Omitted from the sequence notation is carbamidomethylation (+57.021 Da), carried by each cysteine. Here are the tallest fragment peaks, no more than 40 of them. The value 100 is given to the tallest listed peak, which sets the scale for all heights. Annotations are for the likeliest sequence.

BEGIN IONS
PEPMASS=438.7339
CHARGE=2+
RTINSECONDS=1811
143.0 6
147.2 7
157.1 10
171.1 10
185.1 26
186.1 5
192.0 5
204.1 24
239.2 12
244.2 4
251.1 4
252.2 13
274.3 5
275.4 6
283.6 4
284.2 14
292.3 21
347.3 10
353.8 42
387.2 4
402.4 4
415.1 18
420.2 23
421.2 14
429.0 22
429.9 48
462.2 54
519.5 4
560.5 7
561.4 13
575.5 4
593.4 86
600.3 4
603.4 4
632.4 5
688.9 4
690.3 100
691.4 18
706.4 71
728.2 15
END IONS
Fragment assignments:
347.3	y3 +TAR
462.2	y4 +D
593.4	y5 +M
706.4	y6 +L
353.8	y6 2+
171.1	b2 +GL
284.2	b3 +L
415.1	b4 +M
157.1	y1-H2O
143.0	a2
387.2	a4
429.9	precursor-H2O 2+
Possible identities:
- GLLMDTAR: 98%
Formula: C36H65N11O12S
Monoisotopic mass: 875.4535 Da
Precursor error: -0.3 ppm
Bonds covered: 4 of 7
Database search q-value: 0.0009
Order not fixed by the main ion series: G1-L2, T6-R8

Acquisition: Material from Verticillium longisporum was analysed. Recorded for this sample: strain: Vl43; material: culture supernatant (exoproteome); medium: simulated xylem medium; time: 4 days in test medium after 4 days pre-culture. The peptides result from digestion with trypsin. Peptides were fragmented with CID and the spectra were recorded on LTQ Orbitrap Velos. Fragment m/z values are accurate only to about 0.5.